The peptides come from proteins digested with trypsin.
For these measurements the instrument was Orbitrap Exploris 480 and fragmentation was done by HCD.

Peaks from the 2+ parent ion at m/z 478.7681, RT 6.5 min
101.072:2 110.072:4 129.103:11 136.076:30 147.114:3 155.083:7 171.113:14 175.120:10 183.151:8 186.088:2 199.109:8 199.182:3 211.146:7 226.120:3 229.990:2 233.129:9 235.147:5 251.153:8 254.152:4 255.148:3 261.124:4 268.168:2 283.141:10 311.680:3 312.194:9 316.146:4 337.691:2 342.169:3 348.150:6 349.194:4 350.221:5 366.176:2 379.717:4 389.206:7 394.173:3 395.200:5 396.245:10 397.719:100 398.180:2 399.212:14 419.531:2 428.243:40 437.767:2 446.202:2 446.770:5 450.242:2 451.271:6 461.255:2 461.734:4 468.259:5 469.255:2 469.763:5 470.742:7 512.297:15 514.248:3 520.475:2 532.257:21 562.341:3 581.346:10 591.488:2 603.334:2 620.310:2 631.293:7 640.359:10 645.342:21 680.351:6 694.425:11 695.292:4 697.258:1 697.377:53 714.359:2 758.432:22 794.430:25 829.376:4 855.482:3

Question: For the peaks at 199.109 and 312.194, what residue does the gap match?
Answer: The observed gap, 113.085, agrees with the residue mass of leucine or isoleucine (L/I), 113.084.

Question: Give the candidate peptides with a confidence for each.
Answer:
1. TPLIHM(+15.99)TK 99%

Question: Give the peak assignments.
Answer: 110.072 Imm-H, 129.103 y1-H2O, 147.114 y1, 171.113 a2, 199.109 b2, 312.194 b3, 379.717 y6²⁺, 395.200 y3, 396.245 y7-CH4SO²⁺, 428.243 y7²⁺, 446.770 prec-CH4SO²⁺, 468.259 y4-CH4SO, 469.763 prec-H2O²⁺, 514.248 y4-H2O, 532.257 y4, 562.341 b5, 581.346 y5-CH4SO, 645.342 y5, 694.425 y6-CH4SO, 758.432 y6, 855.482 y7

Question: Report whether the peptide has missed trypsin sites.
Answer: No.

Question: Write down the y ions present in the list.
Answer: y1, y3, y4, y5, y6 and y7.

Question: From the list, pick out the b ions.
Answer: b2, b3 and b5.